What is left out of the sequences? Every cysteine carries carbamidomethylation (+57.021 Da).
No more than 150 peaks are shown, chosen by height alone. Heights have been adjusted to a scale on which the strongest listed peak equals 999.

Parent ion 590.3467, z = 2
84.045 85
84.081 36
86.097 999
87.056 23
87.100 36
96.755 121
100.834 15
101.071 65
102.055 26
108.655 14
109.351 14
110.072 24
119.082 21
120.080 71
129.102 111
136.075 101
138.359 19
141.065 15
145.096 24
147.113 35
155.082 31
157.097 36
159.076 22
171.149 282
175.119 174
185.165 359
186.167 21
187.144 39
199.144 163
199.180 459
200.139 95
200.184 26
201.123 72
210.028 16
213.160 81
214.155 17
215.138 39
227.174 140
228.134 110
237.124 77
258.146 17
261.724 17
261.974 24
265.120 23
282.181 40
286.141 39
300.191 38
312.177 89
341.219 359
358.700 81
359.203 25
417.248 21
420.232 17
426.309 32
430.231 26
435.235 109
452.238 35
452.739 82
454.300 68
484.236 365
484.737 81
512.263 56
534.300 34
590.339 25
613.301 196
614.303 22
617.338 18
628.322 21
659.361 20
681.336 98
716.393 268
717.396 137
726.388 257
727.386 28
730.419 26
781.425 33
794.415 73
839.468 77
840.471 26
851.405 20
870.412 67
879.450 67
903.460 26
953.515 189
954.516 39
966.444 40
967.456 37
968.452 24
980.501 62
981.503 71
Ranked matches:
#1 IINLLTAEHR (prob. 0.99)
Molecular formula: C52H90N16O15
Calculated monoisotopic mass: 1178.6772 Da
Mass error: +1.4 ppm
Explained intensity: 48%
Cleavages seen: 7 of 9
Observed mass: 1178.679 Da
Stretches of unproven order: A7-E8
Fragment annotation: 86.10: L/I immonium, 199.18: a(2), 341.22: b(3), 726.39: y(6), 613.30: y(5), 953.52: y(8), 175.12: y(1), 227.17: b(2), 228.13: internal IN, 200.14: internal IN-CO, 312.18: y(2), 84.05: E-H2O immonium, 839.47: y(7), 454.30: b(4), 512.26: y(4), 954.52: y(8) 13C, 187.14: internal LT-CO, 215.14: internal LT, 87.10: L/I immonium 13C, 426.31: a(4), 727.39: y(6) 13C, 200.18: a(2) 13C, 840.47: y(7) 13C, 102.06: E immonium, 110.07: H immonium, 87.06: N immonium, 614.30: y(5) 13C, 420.23: y(7)++
Another precursor seems to contribute: VVTYPELTTR (2+), giving 199.14: b(2), 300.19: b(3), 716.39: y(6), 879.45: y(7), 980.50: y(8)

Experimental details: The sample derives from Trichoplax sp. H2. Sample details: material: whole animals. Peptides were produced with trypsin as the protease. The fragmentation method was HCD, and the measurements were made on Q Exactive.